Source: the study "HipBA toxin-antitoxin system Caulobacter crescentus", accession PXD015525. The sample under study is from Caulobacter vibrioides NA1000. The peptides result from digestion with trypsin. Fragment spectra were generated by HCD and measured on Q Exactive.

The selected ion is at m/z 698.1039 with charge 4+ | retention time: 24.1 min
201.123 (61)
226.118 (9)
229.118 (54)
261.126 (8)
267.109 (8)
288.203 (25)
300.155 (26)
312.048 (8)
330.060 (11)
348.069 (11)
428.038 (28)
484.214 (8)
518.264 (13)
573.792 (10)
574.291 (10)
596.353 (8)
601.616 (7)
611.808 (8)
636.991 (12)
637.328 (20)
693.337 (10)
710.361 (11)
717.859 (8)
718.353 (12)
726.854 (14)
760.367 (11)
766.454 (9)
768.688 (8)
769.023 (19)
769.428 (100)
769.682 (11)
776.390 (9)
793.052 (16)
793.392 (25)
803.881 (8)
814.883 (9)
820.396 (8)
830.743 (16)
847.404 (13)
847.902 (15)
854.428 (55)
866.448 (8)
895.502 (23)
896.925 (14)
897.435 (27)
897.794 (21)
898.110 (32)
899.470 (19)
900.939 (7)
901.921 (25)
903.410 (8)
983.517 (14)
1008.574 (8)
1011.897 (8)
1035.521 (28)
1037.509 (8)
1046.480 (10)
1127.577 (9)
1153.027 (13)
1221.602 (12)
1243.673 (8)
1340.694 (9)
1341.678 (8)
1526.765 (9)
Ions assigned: 288.203 (y2 +IR), 769.428 (y7), 1035.521 (y9 +HE), 518.264 (y9²⁺), 1221.602 (y10 +W), 717.859 (y12²⁺ +NV), 803.881 (y14²⁺ +GD), 847.404 (y15²⁺ +S), 793.052 (y21³⁺), 830.743 (y22³⁺ +L), 854.428 (y23³⁺ +A), 897.435 (y24³⁺ +E), 229.118 (b2 +VE), 300.155 (b3 +A), 983.517 (b9), 726.854 (b14-NH3²⁺), 776.390 (b15-NH3²⁺), 201.123 (a2), 267.109 (HE internal), 793.392 (y21³⁺ 13C), 847.902 (y15²⁺ 13C)
Top candidate: VEALVDREALSGDNVWHEPSPAEIR, high
Theoretical neutral mass: 2788.3780 Da
Precursor error: +3.0 ppm
Share of listed intensity explained: 52%
Cleavages seen: 12 of 24
Protein match: Ferrous iron transport protein B (CCNA_00749, A0A0H3C5G5)
Residues: 177-201
Protein's organism: Caulobacter vibrioides